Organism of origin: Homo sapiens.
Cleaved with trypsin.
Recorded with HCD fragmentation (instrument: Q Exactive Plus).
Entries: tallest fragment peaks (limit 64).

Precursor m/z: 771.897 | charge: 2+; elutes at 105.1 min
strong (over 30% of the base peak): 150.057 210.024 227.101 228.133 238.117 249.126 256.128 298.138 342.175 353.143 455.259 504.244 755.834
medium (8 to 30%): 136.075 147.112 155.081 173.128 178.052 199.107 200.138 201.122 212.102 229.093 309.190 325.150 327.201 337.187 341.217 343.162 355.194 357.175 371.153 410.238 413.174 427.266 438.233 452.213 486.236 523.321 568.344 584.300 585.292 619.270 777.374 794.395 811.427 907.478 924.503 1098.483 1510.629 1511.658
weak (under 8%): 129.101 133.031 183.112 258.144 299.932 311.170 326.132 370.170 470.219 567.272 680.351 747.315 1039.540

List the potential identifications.
INNLIENIDPGTVM (firm, 99%)

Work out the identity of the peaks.
  150.057 y1
  249.126 y2
  504.244 y5
  619.270 y6
  228.133 b2
  342.175 b3
  455.259 b4
  568.344 b5
  811.427 b7
  924.503 b8
  1039.540 b9
  486.236 y5-H2O
  325.150 b3-NH3
  438.233 b4-NH3
  680.351 b6-NH3
  794.395 b7-NH3
  907.478 b8-NH3
  200.138 a2
  427.266 a4
  238.117 internal-PGT-H2O
  256.128 internal-PGT
  258.144 internal-GTV
  341.217 internal-NLI
  343.162 internal-NID
  355.194 internal-PGTV
  357.175 internal-IEN
  371.153 internal-DPGT